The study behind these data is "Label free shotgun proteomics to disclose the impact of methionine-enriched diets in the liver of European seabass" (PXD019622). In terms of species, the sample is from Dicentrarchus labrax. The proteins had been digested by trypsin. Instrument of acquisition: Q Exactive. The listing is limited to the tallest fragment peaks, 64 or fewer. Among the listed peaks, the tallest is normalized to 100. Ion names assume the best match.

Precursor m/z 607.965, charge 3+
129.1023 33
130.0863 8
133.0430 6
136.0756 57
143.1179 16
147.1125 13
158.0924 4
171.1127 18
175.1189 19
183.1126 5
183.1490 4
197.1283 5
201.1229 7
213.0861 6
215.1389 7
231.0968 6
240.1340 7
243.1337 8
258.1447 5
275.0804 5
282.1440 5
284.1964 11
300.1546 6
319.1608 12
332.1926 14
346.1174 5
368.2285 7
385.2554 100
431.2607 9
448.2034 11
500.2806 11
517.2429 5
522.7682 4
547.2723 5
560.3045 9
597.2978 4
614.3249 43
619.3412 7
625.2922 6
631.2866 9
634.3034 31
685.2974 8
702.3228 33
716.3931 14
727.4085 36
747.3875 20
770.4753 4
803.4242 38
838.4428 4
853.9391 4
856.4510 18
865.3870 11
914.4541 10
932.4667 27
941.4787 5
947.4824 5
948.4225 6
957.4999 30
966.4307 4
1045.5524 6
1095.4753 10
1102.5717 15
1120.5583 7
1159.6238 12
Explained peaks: y_1 = 175.1189, y_3 = 385.2554, y_4 = 500.2806, y_5 = 614.3249, y_6 = 727.4085, y_7 = 856.4510, y_8 = 957.4999, y_9 = 1120.5583, b_2 = 258.1447, b_4 = 517.2429, b_5 = 631.2866, b_6 = 702.3228, b_7 = 865.3870, b_8 = 966.4307, b_9 = 1095.4753, y_1-NH3 = 158.0924, y_3-NH3 = 368.2285, y_5-NH3 = 597.2978, y_7-H2O = 838.4428, b_2-H2O = 240.1340, b_6-NH3 = 685.2974, b_8-H2O = 948.4225, internal DP = 213.0861, internal EL-CO = 215.1389, internal TE = 231.0968, internal EL = 243.1337, internal C(cam)N = 275.0804, internal C(cam)NA = 346.1174, imm(C(cam)) = 133.0430, imm(Y) = 136.0756
Plausible peptides:
* KEVC(cam)NAYTELNDPIR | 0.99
Theoretical neutral mass: 1820.8727 Da | Bond coverage: 11 of 14 | Source protein: Lysine--tRNA ligase (kars1, A0A8C4HTZ6) | Protein's organism: Dicentrarchus labrax | Residues the ladder does not order: K1-E2, V3-C4, P13-I14